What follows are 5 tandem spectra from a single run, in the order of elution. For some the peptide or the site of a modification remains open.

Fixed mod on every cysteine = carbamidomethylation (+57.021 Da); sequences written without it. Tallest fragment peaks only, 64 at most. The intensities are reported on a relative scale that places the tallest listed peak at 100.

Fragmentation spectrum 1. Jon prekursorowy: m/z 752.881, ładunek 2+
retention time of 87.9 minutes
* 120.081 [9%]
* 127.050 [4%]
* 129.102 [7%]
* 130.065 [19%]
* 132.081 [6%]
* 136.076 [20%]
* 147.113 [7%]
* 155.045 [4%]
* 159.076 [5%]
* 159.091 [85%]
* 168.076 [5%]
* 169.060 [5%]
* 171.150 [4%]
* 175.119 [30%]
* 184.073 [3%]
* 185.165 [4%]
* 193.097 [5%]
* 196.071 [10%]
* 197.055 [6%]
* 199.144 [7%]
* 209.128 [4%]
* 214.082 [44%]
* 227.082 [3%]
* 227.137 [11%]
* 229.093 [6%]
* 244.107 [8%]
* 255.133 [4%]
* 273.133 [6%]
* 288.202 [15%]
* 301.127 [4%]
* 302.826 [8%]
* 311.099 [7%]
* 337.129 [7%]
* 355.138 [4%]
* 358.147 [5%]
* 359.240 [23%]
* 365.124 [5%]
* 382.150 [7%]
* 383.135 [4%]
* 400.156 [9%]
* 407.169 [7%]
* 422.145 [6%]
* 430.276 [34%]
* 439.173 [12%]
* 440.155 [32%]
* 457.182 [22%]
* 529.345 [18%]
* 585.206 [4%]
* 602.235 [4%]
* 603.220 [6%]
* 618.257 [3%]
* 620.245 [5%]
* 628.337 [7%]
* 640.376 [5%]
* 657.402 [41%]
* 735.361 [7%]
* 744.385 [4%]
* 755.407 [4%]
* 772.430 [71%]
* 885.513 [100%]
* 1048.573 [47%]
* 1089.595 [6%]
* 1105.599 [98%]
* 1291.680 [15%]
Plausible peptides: unknown
Neutral mass: 1503.747 Da

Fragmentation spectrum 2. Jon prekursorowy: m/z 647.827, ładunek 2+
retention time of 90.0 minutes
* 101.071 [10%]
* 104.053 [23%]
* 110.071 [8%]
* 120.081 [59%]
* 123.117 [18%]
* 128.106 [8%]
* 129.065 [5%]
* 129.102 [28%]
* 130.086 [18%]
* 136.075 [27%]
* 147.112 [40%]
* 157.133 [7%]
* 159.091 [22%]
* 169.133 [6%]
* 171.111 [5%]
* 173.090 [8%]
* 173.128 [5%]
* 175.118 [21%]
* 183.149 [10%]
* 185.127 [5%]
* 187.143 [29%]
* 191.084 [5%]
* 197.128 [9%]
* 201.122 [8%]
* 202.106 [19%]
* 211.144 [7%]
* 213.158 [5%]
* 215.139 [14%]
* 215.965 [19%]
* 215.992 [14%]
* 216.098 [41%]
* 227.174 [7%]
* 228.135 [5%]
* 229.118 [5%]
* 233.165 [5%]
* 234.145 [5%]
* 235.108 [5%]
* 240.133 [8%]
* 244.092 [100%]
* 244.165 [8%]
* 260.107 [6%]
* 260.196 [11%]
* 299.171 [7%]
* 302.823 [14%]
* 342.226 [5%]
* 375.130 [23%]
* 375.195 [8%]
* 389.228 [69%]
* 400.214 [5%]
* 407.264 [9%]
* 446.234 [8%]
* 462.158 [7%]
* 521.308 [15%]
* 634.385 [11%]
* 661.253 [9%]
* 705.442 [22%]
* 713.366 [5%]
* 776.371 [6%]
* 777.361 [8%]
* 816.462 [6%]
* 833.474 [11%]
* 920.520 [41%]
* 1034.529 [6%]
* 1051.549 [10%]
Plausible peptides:
  [Formyl]-SGAMSQALNFIK (65%)
  S[Formyl]GAMSQALNFIK (20%)
The fragments leave the site open.
Neutral mass: 1293.639 Da
Labelled peaks for the first candidate:
* 101.071 [10%] immonium Q
* 104.053 [23%] immonium M
* 110.071 [8%] ?
* 120.081 [59%] immonium F
* 123.117 [18%] ?
* 128.106 [8%] ?
* 129.065 [5%] int(GA)
* 129.102 [28%] y1-H2O
* 130.086 [18%] y1-NH3
* 136.075 [27%] ?
* 147.112 [40%] y1
* 157.133 [7%] int(AL-CO)
* 159.091 [22%] ?
* 169.133 [6%] ?
* 171.111 [5%] ?
* 173.090 [8%] ?
* 173.128 [5%] ?
* 175.118 [21%] ?
* 183.149 [10%] ?
* 185.127 [5%] int(AL)
* 187.143 [29%] ?
* 191.084 [5%] ?
* 197.128 [9%] ?
* 201.122 [8%] ?
* 202.106 [19%] ?
* 211.144 [7%] ?
* 213.158 [5%] ?
* 215.139 [14%] ?
* 215.965 [19%] ?
* 215.992 [14%] ?
* 216.098 [41%] a3
* 227.174 [7%] ?
* 228.135 [5%] int(LN)
* 229.118 [5%] ?
* 233.165 [5%] ?
* 234.145 [5%] ?
* 235.108 [5%] ?
* 240.133 [8%] ?
* 244.092 [100%] b3
* 244.165 [8%] ?
* 260.107 [6%] int(GAM)
* 260.196 [11%] y2
* 299.171 [7%] int(ALN)
* 302.823 [14%] ?
* 342.226 [5%] ?
* 375.130 [23%] b4
* 375.195 [8%] ?
* 389.228 [69%] ?
* 400.214 [5%] ?
* 407.264 [9%] y3
* 446.234 [8%] ?
* 462.158 [7%] b5
* 521.308 [15%] y4
* 634.385 [11%] y5
* 661.253 [9%] b7
* 705.442 [22%] y6
* 713.366 [5%] ?
* 776.371 [6%] ?
* 777.361 [8%] ?
* 816.462 [6%] y7-NH3
* 833.474 [11%] y7
* 920.520 [41%] y8
* 1034.529 [6%] y9-NH3
* 1051.549 [10%] y9

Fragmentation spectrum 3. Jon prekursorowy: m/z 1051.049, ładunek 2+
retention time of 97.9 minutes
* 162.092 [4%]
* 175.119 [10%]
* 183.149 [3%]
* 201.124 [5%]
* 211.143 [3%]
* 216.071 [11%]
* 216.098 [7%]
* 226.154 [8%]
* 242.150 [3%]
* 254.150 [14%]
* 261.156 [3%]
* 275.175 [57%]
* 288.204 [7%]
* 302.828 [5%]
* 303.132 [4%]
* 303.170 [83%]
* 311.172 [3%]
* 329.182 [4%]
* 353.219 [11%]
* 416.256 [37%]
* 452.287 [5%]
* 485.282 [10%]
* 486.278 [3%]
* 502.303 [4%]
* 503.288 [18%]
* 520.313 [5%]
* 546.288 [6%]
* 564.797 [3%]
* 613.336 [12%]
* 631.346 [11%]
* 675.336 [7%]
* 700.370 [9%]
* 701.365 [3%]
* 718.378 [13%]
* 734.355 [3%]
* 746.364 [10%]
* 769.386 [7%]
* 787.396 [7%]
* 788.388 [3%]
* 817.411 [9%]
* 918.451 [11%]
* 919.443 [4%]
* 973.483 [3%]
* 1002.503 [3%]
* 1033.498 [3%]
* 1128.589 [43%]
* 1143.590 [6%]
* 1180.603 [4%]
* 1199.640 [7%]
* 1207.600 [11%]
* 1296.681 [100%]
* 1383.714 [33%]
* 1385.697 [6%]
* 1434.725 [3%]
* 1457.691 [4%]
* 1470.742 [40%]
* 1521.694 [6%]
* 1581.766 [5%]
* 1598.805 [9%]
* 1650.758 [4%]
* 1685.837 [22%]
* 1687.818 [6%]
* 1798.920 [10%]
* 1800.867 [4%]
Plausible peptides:
  [Delta:H(2)C(2)]-YLLSQSSPAPLTAAEEELR (90%)
Calculated mass: 2100.0739 Da | Neutral mass: 2100.083 Da | Order taken from the database: Y1-L2, P10-L11
Labelled peaks:
* 162.092 [4%] a1
* 175.119 [10%] y1
* 183.149 [3%] int(PL-CO)
* 201.124 [5%] int(LS)
* 211.143 [3%] int(PL)
* 216.071 [11%] ?
* 216.098 [7%] int(SQ)
* 226.154 [8%] ?
* 242.150 [3%] ?
* 254.150 [14%] ?
* 261.156 [3%] ?
* 275.175 [57%] a2
* 288.204 [7%] y2
* 302.828 [5%] ?
* 303.132 [4%] int(SQS)
* 303.170 [83%] b2
* 311.172 [3%] int(LSQ-H2O)
* 329.182 [4%] int(LSQ)
* 353.219 [11%] ?
* 416.256 [37%] b3
* 452.287 [5%] ?
* 485.282 [10%] b4-H2O
* 486.278 [3%] ?
* 502.303 [4%] ?
* 503.288 [18%] b4
* 520.313 [5%] ?
* 546.288 [6%] y4
* 564.797 [3%] y10++
* 613.336 [12%] b5-H2O
* 631.346 [11%] b5
* 675.336 [7%] y5
* 700.370 [9%] b6-H2O
* 701.365 [3%] ?
* 718.378 [13%] b6
* 734.355 [3%] ?
* 746.364 [10%] y6
* 769.386 [7%] ?
* 787.396 [7%] b7-H2O
* 788.388 [3%] b7-NH3
* 817.411 [9%] y7
* 918.451 [11%] y8
* 919.443 [4%] ?
* 973.483 [3%] ?
* 1002.503 [3%] ?
* 1033.498 [3%] ?
* 1128.589 [43%] y10
* 1143.590 [6%] ?
* 1180.603 [4%] ?
* 1199.640 [7%] y11
* 1207.600 [11%] ?
* 1296.681 [100%] y12
* 1383.714 [33%] y13
* 1385.697 [6%] ?
* 1434.725 [3%] ?
* 1457.691 [4%] ?
* 1470.742 [40%] y14
* 1521.694 [6%] ?
* 1581.766 [5%] y15-NH3
* 1598.805 [9%] y15
* 1650.758 [4%] ?
* 1685.837 [22%] y16
* 1687.818 [6%] ?
* 1798.920 [10%] y17
* 1800.867 [4%] ?

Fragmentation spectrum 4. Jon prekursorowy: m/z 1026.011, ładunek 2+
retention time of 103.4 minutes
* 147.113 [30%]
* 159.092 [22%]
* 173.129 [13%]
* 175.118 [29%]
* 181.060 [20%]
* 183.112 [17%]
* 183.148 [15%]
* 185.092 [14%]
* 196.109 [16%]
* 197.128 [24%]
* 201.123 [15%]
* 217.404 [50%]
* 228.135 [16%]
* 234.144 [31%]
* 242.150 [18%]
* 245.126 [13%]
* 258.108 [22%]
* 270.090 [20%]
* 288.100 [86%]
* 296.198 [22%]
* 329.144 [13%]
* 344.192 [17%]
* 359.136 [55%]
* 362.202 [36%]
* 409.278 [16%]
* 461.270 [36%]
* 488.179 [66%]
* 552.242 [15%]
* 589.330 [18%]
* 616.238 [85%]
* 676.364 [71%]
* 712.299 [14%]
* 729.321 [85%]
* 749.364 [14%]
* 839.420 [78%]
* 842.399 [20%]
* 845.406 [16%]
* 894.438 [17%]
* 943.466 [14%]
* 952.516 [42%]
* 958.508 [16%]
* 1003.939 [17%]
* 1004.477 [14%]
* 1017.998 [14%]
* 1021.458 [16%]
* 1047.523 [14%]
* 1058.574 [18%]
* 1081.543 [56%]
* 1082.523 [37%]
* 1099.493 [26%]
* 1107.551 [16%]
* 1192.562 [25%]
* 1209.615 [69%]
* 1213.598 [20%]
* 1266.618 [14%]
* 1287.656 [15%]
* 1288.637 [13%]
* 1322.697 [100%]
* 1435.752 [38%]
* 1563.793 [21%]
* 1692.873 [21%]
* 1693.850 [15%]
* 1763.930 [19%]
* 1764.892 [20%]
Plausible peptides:
  [Acetyl]-NMAEQIIQEIYSQVQSK (75%)
Neutral mass: 2050.007 Da
Labelled peaks:
* 147.113 [30%] y1
* 159.092 [22%] ?
* 173.129 [13%] ?
* 175.118 [29%] ?
* 181.060 [20%] ?
* 183.112 [17%] ?
* 183.148 [15%] ?
* 185.092 [14%] ?
* 196.109 [16%] ?
* 197.128 [24%] ?
* 201.123 [15%] ?
* 217.404 [50%] ?
* 228.135 [16%] int(QV)
* 234.144 [31%] y2
* 242.150 [18%] int(QI)
* 245.126 [13%] ?
* 258.108 [22%] int(EQ)
* 270.090 [20%] b2-H2O
* 288.100 [86%] b2
* 296.198 [22%] ?
* 329.144 [13%] int(AEQ)
* 344.192 [17%] y3-H2O
* 359.136 [55%] b3
* 362.202 [36%] y3
* 409.278 [16%] ?
* 461.270 [36%] y4
* 488.179 [66%] b4
* 552.242 [15%] ?
* 589.330 [18%] y5
* 616.238 [85%] b5
* 676.364 [71%] y6
* 712.299 [14%] b6-NH3
* 729.321 [85%] b6
* 749.364 [14%] ?
* 839.420 [78%] y7
* 842.399 [20%] b7
* 845.406 [16%] ?
* 894.438 [17%] ?
* 943.466 [14%] ?
* 952.516 [42%] y8
* 958.508 [16%] ?
* 1003.939 [17%] ?
* 1004.477 [14%] ?
* 1017.998 [14%] ?
* 1021.458 [16%] ?
* 1047.523 [14%] ?
* 1058.574 [18%] ?
* 1081.543 [56%] y9
* 1082.523 [37%] ?
* 1099.493 [26%] b9
* 1107.551 [16%] ?
* 1192.562 [25%] y10-NH3
* 1209.615 [69%] y10
* 1213.598 [20%] ?
* 1266.618 [14%] ?
* 1287.656 [15%] ?
* 1288.637 [13%] ?
* 1322.697 [100%] y11
* 1435.752 [38%] y12
* 1563.793 [21%] ?
* 1692.873 [21%] y14
* 1693.850 [15%] ?
* 1763.930 [19%] y15
* 1764.892 [20%] ?

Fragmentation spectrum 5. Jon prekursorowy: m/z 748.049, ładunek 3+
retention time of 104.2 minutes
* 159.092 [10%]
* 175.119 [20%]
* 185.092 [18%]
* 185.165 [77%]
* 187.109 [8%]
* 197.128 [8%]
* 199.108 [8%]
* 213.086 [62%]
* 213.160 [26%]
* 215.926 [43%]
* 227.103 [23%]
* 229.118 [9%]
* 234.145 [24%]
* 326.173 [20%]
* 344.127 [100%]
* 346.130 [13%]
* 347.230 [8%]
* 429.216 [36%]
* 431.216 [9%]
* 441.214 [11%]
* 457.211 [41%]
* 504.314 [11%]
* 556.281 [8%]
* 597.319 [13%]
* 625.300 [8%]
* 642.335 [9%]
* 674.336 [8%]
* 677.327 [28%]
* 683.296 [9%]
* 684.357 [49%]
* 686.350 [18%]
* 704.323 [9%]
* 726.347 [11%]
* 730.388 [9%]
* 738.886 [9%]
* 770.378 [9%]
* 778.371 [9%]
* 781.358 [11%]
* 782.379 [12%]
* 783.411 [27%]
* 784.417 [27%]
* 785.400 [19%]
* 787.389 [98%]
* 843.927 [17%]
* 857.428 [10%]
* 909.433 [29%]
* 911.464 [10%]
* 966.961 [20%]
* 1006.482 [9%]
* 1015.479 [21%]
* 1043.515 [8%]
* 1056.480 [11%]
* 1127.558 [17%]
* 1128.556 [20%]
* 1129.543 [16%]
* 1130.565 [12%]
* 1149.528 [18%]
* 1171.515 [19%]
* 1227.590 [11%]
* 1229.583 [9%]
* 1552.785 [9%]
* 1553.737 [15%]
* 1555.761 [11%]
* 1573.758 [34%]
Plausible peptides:
  LVPDMIPEVVSEQVSSYLSK and a sodium ion in place of a proton (+21.982 Da), position not fixed by the fragments (90%)
Neutral mass: 2241.125 Da
Labelled peaks:
* 159.092 [10%] ?
* 175.119 [20%] ?
* 185.092 [18%] ?
* 185.165 [77%] a2
* 187.109 [8%] ?
* 197.128 [8%] ?
* 199.108 [8%] ?
* 213.086 [62%] ?
* 213.160 [26%] b2
* 215.926 [43%] ?
* 227.103 [23%] ?
* 229.118 [9%] ?
* 234.145 [24%] y2
* 326.173 [20%] ?
* 344.127 [100%] int(PDM)
* 346.130 [13%] ?
* 347.230 [8%] y3
* 429.216 [36%] ?
* 431.216 [9%] ?
* 441.214 [11%] ?
* 457.211 [41%] int(PDMI)
* 504.314 [11%] ?
* 556.281 [8%] b5
* 597.319 [13%] y5
* 625.300 [8%] ?
* 642.335 [9%] ?
* 674.336 [8%] y12++
* 677.327 [28%] y18+++
* 683.296 [9%] ?
* 684.357 [49%] y6
* 686.350 [18%] ?
* 704.323 [9%] ?
* 726.347 [11%] ?
* 730.388 [9%] ?
* 738.886 [9%] ?
* 770.378 [9%] ?
* 778.371 [9%] y14-H2O++
* 781.358 [11%] ?
* 782.379 [12%] ?
* 783.411 [27%] y7
* 784.417 [27%] y7 isotope
* 785.400 [19%] ?
* 787.389 [98%] y14++
* 843.927 [17%] y15++
* 857.428 [10%] ?
* 909.433 [29%] y16++
* 911.464 [10%] y8
* 966.961 [20%] y17++
* 1006.482 [9%] y18-H2O++
* 1015.479 [21%] y18++
* 1043.515 [8%] ?
* 1056.480 [11%] ?
* 1127.558 [17%] ?
* 1128.556 [20%] ?
* 1129.543 [16%] ?
* 1130.565 [12%] ?
* 1149.528 [18%] y10
* 1171.515 [19%] ?
* 1227.590 [11%] ?
* 1229.583 [9%] ?
* 1552.785 [9%] ?
* 1553.737 [15%] ?
* 1555.761 [11%] y14-H2O
* 1573.758 [34%] y14

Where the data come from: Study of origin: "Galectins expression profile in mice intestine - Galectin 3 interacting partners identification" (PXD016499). The biological source of the sample is Mus musculus. Sample conditions: strain: C57BL/6; material: jejunum enterocytes. Proteins were proteolysed with trypsin. Note that fragmentation was by HCD.